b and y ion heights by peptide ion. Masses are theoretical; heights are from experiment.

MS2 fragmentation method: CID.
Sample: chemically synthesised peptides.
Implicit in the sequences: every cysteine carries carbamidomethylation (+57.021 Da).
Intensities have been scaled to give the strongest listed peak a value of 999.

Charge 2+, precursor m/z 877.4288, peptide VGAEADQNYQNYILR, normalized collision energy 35
288.2030[220] [y_2]
357.1768[90] [b_4]
401.2871[380] [y_3]
428.2140[80] [b_5]
542.2827[20] [y_8(2+)]
543.2409[230] [b_6]
564.3504[480] [y_4]
606.3120[20] [y_9(2+)]
663.8255[20] [y_10(2+)]
671.2995[170] [b_7]
678.3933[839] [y_5]
699.3441[40] [y_11(2+)]
763.8654[140] [y_12(2+)]
785.3424[170] [b_8]
799.3839[180] [y_13(2+)]
806.4519[999] [y_6]
827.8947[120] [y_14(2+)]
948.4058[210] [b_9]
969.5153[969] [y_7]
1076.4644[200] [b_10]
1083.5582[909] [y_8]
1190.5072[160] [b_11]
1211.6167[699] [y_9]
1326.6437[669] [y_10]
1353.5706[210] [b_12]
1397.6808[380] [y_11]
1466.6547[200] [b_13]
1526.7234[30] [y_12]
1579.7388[210] [b_14]

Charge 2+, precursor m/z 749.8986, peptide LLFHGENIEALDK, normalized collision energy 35
227.1754[20] [b_2]
262.1397[70] [y_2]
374.2438[20] [b_3]
375.2238[50] [y_3]
446.2609[170] [y_4]
511.3027[150] [b_4]
527.2719[10] [b_9(2+)]
563.2804[809] [y_10(2+)]
568.3242[80] [b_5]
575.3035[90] [y_5]
619.3324[310] [b_11(2+)]
636.8146[959] [y_11(2+)]
676.8459[20] [b_12(2+)]
688.3876[40] [y_6]
693.3566[160] [y_12(2+)]
697.3668[80] [b_6]
802.4305[130] [y_7]
811.4097[60] [b_7]
924.4938[120] [b_8]
931.4731[150] [y_8]
988.4946[999] [y_9]
1053.5364[210] [b_9]
1124.5735[140] [b_10]
1125.5535[320] [y_10]
1237.6576[200] [b_11]
1272.6219[110] [y_11]
1352.6844[160] [b_12]

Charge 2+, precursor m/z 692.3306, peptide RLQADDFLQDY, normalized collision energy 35
270.1924[20] [b_2]
297.1081[230] [y_2]
350.1747[70] [b_6(2+)]
398.2510[80] [b_3]
423.7089[30] [b_7(2+)]
425.1667[160] [y_3]
469.2881[40] [b_4]
480.2509[130] [b_8(2+)]
538.2507[80] [y_4]
544.2802[230] [b_9(2+)]
584.3151[100] [b_5]
601.7936[999] [b_10(2+)]
699.3420[80] [b_6]
800.3461[20] [y_6]
846.4105[260] [b_7]
915.3730[10] [y_7]
959.4945[490] [b_8]
986.4102[20] [y_8]
1087.5531[450] [b_9]
1114.4688[20] [y_9]
1202.5801[100] [b_10]

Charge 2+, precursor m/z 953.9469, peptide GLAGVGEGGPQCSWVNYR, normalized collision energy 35
338.1823[105] [y_2]
398.2398[105] [b_5]
452.2252[500] [y_3]
455.2613[53] [b_6]
551.2936[368] [y_4]
584.3038[53] [b_7]
605.2771[79] [y_9(2+)]
633.7878[79] [y_10(2+)]
641.3253[131] [b_8]
662.2986[105] [y_11(2+)]
698.3468[131] [b_9]
726.8199[53] [y_12(2+)]
737.3729[289] [y_5]
755.3306[552] [y_13(2+)]
795.3995[79] [b_10]
804.8648[263] [y_14(2+)]
824.4050[762] [y_6]
833.3755[999] [y_15(2+)]
868.8941[841] [y_16(2+)]
923.4581[973] [b_11]
925.4362[263] [y_17(2+)]
984.4356[394] [y_7]
1083.4888[184] [b_12]
1112.4941[53] [y_8]
1170.5208[131] [b_13]
1209.5470[552] [y_9]
1266.5684[552] [y_10]
1323.5898[868] [y_11]
1356.6001[158] [b_14]
1452.6324[158] [y_12]
1455.6686[394] [b_15]
1509.6539[789] [y_13]
1569.7114[79] [b_16]
1665.7438[26] [y_15]
1732.7748[184] [b_17]

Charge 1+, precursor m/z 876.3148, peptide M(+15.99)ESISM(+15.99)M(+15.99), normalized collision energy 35
277.0853[50] [b_2]
313.0887[180] [y_2]
364.1173[50] [b_3]
400.1207[999] [y_3]
477.2014[90] [b_4]
513.2047[250] [y_4]
564.2334[130] [b_5]
600.2368[509] [y_5]
711.2688[260] [b_6]
729.2794[30] [y_6]